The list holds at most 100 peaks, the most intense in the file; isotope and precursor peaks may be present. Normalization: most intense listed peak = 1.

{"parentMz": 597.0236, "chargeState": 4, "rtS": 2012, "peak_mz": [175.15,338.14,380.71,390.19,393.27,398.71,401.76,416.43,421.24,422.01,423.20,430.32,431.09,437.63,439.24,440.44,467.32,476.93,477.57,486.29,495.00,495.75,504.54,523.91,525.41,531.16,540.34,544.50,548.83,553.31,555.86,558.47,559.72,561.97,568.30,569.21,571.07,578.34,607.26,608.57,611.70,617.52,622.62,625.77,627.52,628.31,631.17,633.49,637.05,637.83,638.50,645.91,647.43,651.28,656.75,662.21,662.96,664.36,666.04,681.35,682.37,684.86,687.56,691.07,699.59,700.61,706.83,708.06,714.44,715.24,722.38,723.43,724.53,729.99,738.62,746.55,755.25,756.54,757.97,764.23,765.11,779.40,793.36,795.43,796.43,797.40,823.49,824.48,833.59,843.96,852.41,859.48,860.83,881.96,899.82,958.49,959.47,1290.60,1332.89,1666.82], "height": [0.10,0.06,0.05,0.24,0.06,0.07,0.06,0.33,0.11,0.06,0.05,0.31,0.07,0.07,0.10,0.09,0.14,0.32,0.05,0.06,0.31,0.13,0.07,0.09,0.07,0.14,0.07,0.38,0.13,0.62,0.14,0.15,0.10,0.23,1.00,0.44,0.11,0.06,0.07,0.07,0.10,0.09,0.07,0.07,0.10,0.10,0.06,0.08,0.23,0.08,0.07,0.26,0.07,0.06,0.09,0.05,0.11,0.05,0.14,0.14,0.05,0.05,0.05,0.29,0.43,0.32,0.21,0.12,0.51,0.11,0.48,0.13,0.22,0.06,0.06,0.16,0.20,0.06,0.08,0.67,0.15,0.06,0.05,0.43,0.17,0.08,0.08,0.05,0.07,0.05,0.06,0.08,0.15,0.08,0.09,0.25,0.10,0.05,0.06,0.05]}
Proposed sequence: (cam)-RPGAEPGHEGSTGHYNQYSQR (80%)
Fragment assignments: {"175.15": "y1", "390.19": "y3", "421.24": "b4-H2O", "430.32": "b8^2+", "439.24": "b4", "476.93": "b14^3+", "495.00": "b9^2+", "531.16": "b15^3+", "540.34": "a5", "553.31": "y4", "568.30": "b5", "569.21": "b5 isotope", "611.70": "b17^3+", "617.52": "b12^2+", "627.52": "y10^2+", "637.05": "b13-H2O^2+", "645.91": "b13^2+", "647.43": "b6-H2O", "664.36": "y5-NH3", "666.04": "b18^3+", "681.35": "y5", "682.37": "y5 isotope", "699.59": "y12^2+", "714.44": "b14^2+", "722.38": "b7", "723.43": "b7 isotope", "764.23": "y13^2+", "795.43": "y6", "796.43": "y6 isotope", "823.49": "y14-H2O^2+", "843.96": "b16-H2O^2+", "859.48": "b8", "860.83": "y15^2+", "958.49": "y7", "959.47": "y7 isotope", "1290.60": "b13"}

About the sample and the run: Species sampled: Canis lupus familiaris. The study asks how the exocyst subunit Exoc5, needed for ciliogenesis, affects the number and protein content of extracellular vesicles released by kidney tubule (MDCK) cells. Vesicles from control, Exoc5 knockdown and EXOC5 overexpressing MDCK cells, each in triplicate, were analysed by shotgun proteomics. The proteins underwent trypsin digestion. Acquired on LTQ Orbitrap Elite. Low-resolution MS/MS; allow 0.5 m/z on fragment masses.